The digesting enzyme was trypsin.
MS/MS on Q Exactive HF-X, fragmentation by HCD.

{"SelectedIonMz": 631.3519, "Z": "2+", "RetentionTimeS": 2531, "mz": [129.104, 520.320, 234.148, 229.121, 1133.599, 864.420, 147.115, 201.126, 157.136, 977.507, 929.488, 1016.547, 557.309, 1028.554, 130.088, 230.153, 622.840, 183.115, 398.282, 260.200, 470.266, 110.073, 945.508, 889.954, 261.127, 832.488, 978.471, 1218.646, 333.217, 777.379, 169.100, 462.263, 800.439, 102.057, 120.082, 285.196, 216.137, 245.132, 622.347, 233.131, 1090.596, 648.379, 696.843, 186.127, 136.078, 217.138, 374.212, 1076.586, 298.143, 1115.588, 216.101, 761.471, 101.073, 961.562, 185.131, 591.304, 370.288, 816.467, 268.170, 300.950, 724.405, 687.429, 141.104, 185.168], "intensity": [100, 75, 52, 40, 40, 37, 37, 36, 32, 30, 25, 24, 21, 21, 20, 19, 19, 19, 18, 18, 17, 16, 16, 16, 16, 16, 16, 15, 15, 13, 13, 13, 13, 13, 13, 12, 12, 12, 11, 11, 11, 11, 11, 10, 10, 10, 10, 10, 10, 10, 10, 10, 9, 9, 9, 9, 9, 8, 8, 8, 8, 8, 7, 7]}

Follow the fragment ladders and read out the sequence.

The precursor has m/z 631.3519 and charge 2+, which gives a neutral mass of 1260.689 Da.

y ladder as read from the C-terminus, with water plus a proton (19.018) as the base:
y1 147.115: +128.097 = K
y2 234.148: +87.033 = S
y3 333.217: +99.069 = V
y4 462.263: +129.046 = E
y5 591.304: +129.041 = E
y7 864.420: +273.116 = tentatively C(+57.02) + L/I, or S + W, order unknown
y8 977.507: +113.087 = L/I
y9 1076.586: +99.079 = V
y10 1133.599: +57.013 = G
Mass difference, last y ion to MH+: 128.10 = K

The b-ion series, read from the N-terminus, with a start of 1.007 (one proton):
b2 186.127: +185.120 = tentatively G + K, order unknown
b3 285.196: +99.069 = V
b4 398.282: +113.086 = L/I
b 800.439: +402.157 = a gap that this step does not resolve
b 929.488: +129.049 = E
b 1028.554: +99.066 = V
b 1115.588: +87.034 = S
Subtract the last b ion from the whole peptide (MH+, less water): 128.10 = K

Sequence with mass gaps: KGVL{273.116}EEVSK. L is written for L/I.

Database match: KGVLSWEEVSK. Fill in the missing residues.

273.116: SW, 273.111 by calculation
Calculated mass 1260.671 Da; observed 1260.689 Da.

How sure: secure, 99%
Identified fragments: 147.115 (y_1) | 234.148 (y_2) | 333.217 (y_3) | 462.263 (y_4) | 591.304 (y_5) | 864.420 (y_7) | 977.507 (y_8) | 1076.586 (y_9) | 1133.599 (y_10) | 186.127 (b_2) | 285.196 (b_3) | 398.282 (b_4) | 800.439 (b_7) | 929.488 (b_8) | 1028.554 (b_9) | 1115.588 (b_10) | 129.104 (y_1-H2O) | 130.088 (y_1-NH3) | 216.137 (y_2-H2O) | 169.100 (b_2-NH3) | 268.170 (b_3-NH3) | 370.288 (a_4) | 622.347 (parent-H2O++) | 622.840 (parent-NH3++) | 102.057 (E immonium)
Likely co-fragmented peptide: IDSETKQEEAIQPYLK, 3+, precursor 631.33. Ions: 229.121 (b_2) | 260.200 (y_2) | 520.320 (y_4) | 648.379 (y_5) | 761.471 (y_6) | 1090.596 (y_9) | 1218.646 (y_10)